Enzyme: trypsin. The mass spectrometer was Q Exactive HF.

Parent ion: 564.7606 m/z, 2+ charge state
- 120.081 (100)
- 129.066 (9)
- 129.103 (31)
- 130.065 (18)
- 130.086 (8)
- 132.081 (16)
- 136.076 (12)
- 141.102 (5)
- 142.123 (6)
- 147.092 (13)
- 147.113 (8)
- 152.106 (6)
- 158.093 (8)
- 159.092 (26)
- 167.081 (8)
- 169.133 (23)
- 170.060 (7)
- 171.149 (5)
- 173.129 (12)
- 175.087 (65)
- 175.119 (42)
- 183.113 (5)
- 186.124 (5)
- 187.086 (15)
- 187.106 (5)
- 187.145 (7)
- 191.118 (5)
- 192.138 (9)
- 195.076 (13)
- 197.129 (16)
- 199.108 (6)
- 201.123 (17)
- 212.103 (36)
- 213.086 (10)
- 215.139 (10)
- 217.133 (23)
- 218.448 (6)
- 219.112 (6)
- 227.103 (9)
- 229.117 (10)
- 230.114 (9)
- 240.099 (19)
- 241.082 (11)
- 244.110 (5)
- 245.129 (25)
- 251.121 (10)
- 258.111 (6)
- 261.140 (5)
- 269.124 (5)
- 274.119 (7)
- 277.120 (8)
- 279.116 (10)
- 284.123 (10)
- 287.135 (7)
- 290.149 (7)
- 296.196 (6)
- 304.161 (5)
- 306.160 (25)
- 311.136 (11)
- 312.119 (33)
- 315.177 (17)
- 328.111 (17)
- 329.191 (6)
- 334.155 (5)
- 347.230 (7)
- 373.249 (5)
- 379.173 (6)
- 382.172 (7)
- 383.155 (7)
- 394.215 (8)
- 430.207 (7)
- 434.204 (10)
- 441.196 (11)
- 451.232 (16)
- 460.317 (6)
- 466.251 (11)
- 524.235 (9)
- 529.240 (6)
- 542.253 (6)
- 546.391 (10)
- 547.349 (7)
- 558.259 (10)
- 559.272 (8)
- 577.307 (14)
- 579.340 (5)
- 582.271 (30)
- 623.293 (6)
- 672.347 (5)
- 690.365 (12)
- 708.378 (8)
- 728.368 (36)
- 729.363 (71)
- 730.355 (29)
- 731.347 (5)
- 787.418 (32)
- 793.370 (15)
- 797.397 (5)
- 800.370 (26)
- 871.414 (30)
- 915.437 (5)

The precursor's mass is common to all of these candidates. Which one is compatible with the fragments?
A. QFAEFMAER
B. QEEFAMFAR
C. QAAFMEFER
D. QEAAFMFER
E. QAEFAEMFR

Final answer: D, QEAAFMFER.

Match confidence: 0.99
Annotated peaks:
ion	m/z
imm(F)	120.081
y1	175.119
b3-NH3	312.119
y4	582.271
y7	871.414
y6	800.370
b2-H2O	240.099
y3	451.232
b2-NH3	241.082
b3-H2O	311.136
y3-NH3	434.204
a2	230.114
y1-NH3	158.093
y2-NH3	287.135
int(AAF)	290.149
b4-H2O	382.172
b4-NH3	383.155
b2	258.111
b5-H2O	529.240
y2	304.161